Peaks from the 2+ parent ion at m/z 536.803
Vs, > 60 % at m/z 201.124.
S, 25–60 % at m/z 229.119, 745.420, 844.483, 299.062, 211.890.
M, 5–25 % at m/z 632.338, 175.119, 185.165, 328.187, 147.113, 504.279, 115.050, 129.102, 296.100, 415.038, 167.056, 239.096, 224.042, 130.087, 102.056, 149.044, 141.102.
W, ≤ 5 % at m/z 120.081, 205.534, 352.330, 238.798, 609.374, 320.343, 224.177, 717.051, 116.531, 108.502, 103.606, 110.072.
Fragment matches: y1 (175.119), y4 (504.279), y5 (632.338), y6 (745.420), y7 (844.483), b2 (229.119), b3 (328.187), a2 (201.124), imm E (102.056)
Top hit: DIVIQSLER
Confidence in the match: 99%
Molecular formula: C46H81N13O16; Theoretical neutral mass: 1071.5924 Da; Share of listed intensity explained: 59%; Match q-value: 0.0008; Taxon: Bacillus subtilis

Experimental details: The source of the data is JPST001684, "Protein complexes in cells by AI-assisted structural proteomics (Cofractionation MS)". Source organism: Bacillus subtilis subsp. subtilis str. 168. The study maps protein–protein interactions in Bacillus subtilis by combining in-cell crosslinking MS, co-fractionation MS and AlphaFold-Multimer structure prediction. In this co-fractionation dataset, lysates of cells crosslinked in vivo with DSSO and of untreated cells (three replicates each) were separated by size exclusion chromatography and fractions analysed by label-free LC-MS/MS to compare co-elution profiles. Protease: trypsin. Acquired on Q Exactive.